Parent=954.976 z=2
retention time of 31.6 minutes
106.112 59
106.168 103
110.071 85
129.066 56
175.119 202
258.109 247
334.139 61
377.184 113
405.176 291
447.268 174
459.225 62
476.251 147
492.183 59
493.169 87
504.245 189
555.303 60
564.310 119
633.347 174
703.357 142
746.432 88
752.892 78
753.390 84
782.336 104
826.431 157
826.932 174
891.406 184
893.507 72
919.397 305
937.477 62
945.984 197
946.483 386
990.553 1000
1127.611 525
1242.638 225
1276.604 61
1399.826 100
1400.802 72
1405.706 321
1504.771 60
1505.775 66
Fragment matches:
175.119 → y1
447.268 → y4
633.347 → y5
746.432 → y6
893.507 → y7
990.553 → y8
1127.611 → y9
564.310 → y9^2
1242.638 → y10
1405.706 → y11
703.357 → y11^2
1504.771 → y12
752.892 → y12^2
826.431 → y13^2
129.066 → b2
258.109 → b3
405.176 → b4
504.245 → b5
782.336 → b7
919.397 → b8
1276.604 → b11
555.303 → y9-H2O^2
377.184 → a4
476.251 → a5
891.406 → a8
334.139 → internal-GEF
110.071 → Imm-H
753.390 → y12^2+i
826.932 → y13^2+i
1505.775 → y12+i
Best candidate: AGEFVYDHPFLWGSKR (99%)
Intensity explained: 82%; Bonds covered: 12 of 15

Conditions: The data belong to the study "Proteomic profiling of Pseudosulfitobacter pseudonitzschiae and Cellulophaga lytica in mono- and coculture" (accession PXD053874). The study's record names Cellulophaga lytica and Pseudosulfitobacter pseudonitzschiae. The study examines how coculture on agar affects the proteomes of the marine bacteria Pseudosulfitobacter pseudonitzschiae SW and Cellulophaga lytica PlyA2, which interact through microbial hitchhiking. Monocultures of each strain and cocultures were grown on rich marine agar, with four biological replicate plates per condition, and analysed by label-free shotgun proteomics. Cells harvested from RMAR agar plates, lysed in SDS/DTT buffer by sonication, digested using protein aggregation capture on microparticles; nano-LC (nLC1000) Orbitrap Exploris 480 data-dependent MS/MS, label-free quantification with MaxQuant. Sample details: material: cells from agar colonies; medium: RMAR agar (1.2% agar). Enzyme: trypsin. Mass spectrometer Orbitrap Exploris 480, fragmentation HCD.